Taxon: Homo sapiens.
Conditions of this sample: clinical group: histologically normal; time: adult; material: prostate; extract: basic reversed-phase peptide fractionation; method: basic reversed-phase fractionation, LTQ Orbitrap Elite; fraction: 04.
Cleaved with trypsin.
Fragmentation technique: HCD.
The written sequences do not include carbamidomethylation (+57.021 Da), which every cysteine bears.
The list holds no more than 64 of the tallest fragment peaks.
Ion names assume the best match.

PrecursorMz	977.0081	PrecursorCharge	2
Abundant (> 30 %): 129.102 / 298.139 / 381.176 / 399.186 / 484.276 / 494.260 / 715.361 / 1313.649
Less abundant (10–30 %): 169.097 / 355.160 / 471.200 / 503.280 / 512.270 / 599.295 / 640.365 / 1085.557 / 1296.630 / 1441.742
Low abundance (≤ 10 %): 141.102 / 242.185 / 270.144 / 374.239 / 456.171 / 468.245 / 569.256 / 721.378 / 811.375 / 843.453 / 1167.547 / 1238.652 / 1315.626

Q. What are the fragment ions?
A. 129.102 = y1-H2O; 141.102 = a2; 169.097 = b2; 242.185 = y2-H2O; 270.144 = a3; 298.139 = b3; 374.239 = y3; 381.176 = b4-H2O; 399.186 = b4; 456.171 = internal PDEN; 471.200 = internal PMGNA; 484.276 = a5; 494.260 = b5-H2O; 503.280 = y4; 512.270 = b5; 569.256 = internal PDENL; 599.295 = internal PMGNAK; 640.365 = b6; 715.361 = y6; 721.378 = y13²⁺; 843.453 = y7; 1085.557 = y10; 1238.652 = b12; 1296.630 = y12-NH3; 1313.649 = y12; 1441.742 = y13

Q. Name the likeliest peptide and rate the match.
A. PAETLKPMGNAKPDENLK (99%)